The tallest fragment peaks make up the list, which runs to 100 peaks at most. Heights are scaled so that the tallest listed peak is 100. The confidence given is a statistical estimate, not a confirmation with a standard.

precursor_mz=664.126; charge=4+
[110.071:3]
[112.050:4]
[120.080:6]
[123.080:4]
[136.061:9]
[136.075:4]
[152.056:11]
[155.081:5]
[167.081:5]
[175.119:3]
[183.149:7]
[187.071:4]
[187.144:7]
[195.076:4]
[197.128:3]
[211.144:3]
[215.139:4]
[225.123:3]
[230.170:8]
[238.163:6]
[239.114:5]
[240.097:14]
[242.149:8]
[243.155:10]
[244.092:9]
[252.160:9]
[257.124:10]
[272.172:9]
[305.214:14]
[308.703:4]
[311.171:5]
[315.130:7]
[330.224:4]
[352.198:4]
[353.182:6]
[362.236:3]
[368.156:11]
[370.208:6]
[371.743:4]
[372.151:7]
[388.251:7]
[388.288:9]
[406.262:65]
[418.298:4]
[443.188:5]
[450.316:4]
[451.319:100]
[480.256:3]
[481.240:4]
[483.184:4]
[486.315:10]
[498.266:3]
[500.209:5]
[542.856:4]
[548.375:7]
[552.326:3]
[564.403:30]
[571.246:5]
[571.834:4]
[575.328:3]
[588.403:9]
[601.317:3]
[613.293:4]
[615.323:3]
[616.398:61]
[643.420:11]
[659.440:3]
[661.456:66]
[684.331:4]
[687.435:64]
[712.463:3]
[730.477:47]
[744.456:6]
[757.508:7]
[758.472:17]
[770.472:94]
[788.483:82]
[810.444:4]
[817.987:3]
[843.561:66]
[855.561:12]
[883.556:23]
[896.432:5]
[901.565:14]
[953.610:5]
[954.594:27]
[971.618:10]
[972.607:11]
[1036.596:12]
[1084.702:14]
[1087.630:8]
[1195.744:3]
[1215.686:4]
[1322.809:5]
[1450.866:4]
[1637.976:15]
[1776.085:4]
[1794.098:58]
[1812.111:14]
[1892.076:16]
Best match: (tmtpro)-TPLATIADQQQLQLS(ph)PLK(tmtpro)
Assignment confidence: confident, 99%
Mods: a TMTpro tag on the N-terminus, phosphorylation on S15 and a TMTpro tag on K18 | Chemical formula: C103[13C]14H200N25[15N]4O37P | Share of listed intensity explained: 68% | Bonds covered: 11 of 17 | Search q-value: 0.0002 | Protein: Ribonucleoside-diphosphate reductase subunit M2 (Rrm2, P11157) | Position in protein: 6-23
Identified fragments: 451.319 is y1; 770.472 is b5-H2O; 788.483 is b5; 661.456 is y3; 843.561 is y5-H3PO4; 406.262 is b1; 687.435 is b4; 616.398 is b3; 730.477 is y4-H3PO4; 564.403 is y2; 954.594 is b7-H2O; 883.556 is b6-H2O; 305.214 is tag ion; 901.565 is b6; 1084.702 is y7-H3PO4; 972.607 is b7; 486.315 is y6-H3PO4++; 971.618 is y6-H3PO4; 257.124 is internal-QQ; 244.092 is internal-DQ; 588.403 is a3; 1087.630 is b8; 242.149 is internal-QL; 372.151 is internal-DQQ; 315.130 is internal-ADQ; 187.144 is internal-TI-CO; 183.149 is internal-PL-CO; 370.208 is internal-QQL; 500.209 is internal-DQQQ; 443.188 is internal-ADQQ; 542.856 is y7-H3PO4++; 187.071 is internal-AD; 1215.686 is b9; 810.444 is y4-H2O; 215.139 is internal-TI; 197.128 is internal-TI-H2O; 211.144 is internal-PL; 659.440 is a4; 498.266 is internal-QQQL

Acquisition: Sample source (organism): Mus musculus. Sample conditions: material: chondrocytes; extract: phosphopeptide enriched (Fe-NTA); fraction: 06. Peptides were generated by digestion with trypsin. Tandem mass spectra were obtained on Orbitrap Fusion Lumos.